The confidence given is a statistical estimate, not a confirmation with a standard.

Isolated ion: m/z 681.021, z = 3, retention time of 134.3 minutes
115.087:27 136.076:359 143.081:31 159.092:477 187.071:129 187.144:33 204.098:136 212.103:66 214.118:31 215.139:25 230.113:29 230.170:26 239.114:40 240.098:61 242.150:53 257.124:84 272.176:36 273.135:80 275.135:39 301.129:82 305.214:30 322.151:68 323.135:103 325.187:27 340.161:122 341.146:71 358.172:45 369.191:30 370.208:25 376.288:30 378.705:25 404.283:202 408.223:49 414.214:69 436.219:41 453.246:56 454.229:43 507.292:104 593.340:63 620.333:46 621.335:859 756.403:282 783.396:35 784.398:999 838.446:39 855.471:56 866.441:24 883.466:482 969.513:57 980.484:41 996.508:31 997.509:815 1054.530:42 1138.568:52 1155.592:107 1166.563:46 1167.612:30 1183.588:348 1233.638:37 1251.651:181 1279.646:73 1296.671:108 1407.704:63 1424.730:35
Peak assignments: y2 = 204.098 | y3 = 275.135 | b1 = 404.283 | b2 = 507.292 | b3 = 621.335 | b4 = 784.398 | b5 = 883.466 | b6 = 997.509 | b7 = 1183.588 | b8 = 1296.671 | b9 = 1424.730 | y2-NH3 = 187.071 | y3-H2O = 257.124 | y4-H2O = 370.208 | b5-NH3 = 866.441 | b6-NH3 = 980.484 | b7-NH3 = 1166.563 | b8-NH3 = 1279.646 | b9-NH3 = 1407.704 | a1 = 376.288 | a3 = 593.340 | a4 = 756.403 | a5 = 855.471 | a6 = 969.513 | a7 = 1155.592 | AA-CO internal = 115.087 | AA internal = 143.081 | TI-CO internal = 187.144 | QT-H2O internal = 212.103 | VN internal = 214.118 | TI internal = 215.139 | QT internal = 230.113 | IQ internal = 242.150 | NW-CO internal = 273.135 | NW internal = 301.129 | QQT-H2O internal = 340.161 | QQT internal = 358.172 | NWI internal = 414.214 | imm(Y) = 136.076 | imm(W) = 159.092 | whole tag = 305.214
Proposed peptide: (tmtpro)-VCNYVNWIQQTIAAN - 99%
PTMs: a TMTpro tag on the N-terminus
Matched intensity: 85%
Cleavages seen: 11 of 14
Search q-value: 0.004
From protein: Trypsin (P00761)
Residues: 217-231
Species: Sus scrofa
Measured neutral mass: 2040.041 Da
Order taken from the database: Q10-I12, A14-N15

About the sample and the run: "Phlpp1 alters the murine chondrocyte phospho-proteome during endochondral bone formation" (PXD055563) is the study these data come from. Sample origin: Mus musculus. Recorded for this sample: material: chondrocytes; extract: total protein (unenriched); fraction: 08. Digested with trypsin. Note that the instrument was Orbitrap Fusion Lumos.